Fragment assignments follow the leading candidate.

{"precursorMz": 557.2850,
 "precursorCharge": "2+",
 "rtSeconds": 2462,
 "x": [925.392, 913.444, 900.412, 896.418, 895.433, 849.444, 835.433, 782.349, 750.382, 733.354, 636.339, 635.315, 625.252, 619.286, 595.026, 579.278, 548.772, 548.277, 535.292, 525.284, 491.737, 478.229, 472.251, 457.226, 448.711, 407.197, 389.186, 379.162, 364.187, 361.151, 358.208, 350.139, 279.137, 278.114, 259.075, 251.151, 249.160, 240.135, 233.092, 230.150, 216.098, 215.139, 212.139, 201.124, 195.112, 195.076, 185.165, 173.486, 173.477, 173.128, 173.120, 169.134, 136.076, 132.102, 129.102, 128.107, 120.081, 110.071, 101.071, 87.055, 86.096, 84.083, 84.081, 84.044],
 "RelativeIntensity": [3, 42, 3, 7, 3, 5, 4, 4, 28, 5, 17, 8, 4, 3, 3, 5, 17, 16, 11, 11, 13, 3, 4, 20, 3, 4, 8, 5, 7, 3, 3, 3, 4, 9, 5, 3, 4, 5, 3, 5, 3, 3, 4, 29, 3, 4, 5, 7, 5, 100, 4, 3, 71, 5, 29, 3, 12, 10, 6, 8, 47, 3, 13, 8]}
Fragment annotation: 132.102 (y1); 279.137 (y2); 407.197 (y3); 535.292 (y4); 636.339 (y5); 750.382 (y6); 913.444 (y7); 457.226 (y7++); 201.124 (b2); 364.187 (b3); 478.229 (b4); 579.278 (b5); 835.433 (b7); 491.737 (b8++); 215.139 (y2-CH4SO); 389.186 (y3-H2O); 733.354 (y6-NH3); 849.444 (y7-CH4SO); 895.433 (y7-H2O); 896.418 (y7-NH3); 448.711 (y7-NH3++); 173.128 (a2); 525.284 (prec-CH4SO++); 548.277 (prec-H2O++); 548.772 (prec-NH3++); 212.139 (internal TK-H2O); 216.098 (internal NT); 230.150 (internal TK); 278.114 (internal YN); 358.208 (internal TKQ); 361.151 (internal YNT-H2O); 379.162 (internal YNT); 472.251 (internal NTKQ); 84.044 (Imm-Q-NH3); 84.081 (Imm-K-NH3); 86.096 (Imm-L/I); 87.055 (Imm-N); 101.071 (Imm-Q); 136.076 (Imm-Y)
Sequence: SLYNTKQM[+15.9949]L (prob. 99%)
Formula: C48H80N12O16S
Mass error: +1.7 ppm
Share of listed intensity explained: 81%
Bond coverage: 7 of 8
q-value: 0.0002
From protein: NBAS subunit of NRZ tethering complex (NBAS, A2RRP1)
Protein positions: 2226-2234
Neutral mass: 1112.555 Da
Order not shown by the fragments: S1-L2

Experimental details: The material is from Homo sapiens. Sample conditions: run type: fraction series; strain: SK-N-MC expressing HLA-A*02:01; material: cells; health: Ewing sarcoma; treatment: interferon gamma; dose: 100 IU/mL; time: 24 h; extract: HLA class I peptides (bb7.2 immunoprecipitation); fraction: 9. No protease was used to prepare these peptides. Acquisition details: instrument Orbitrap Fusion, fragmentation HCD.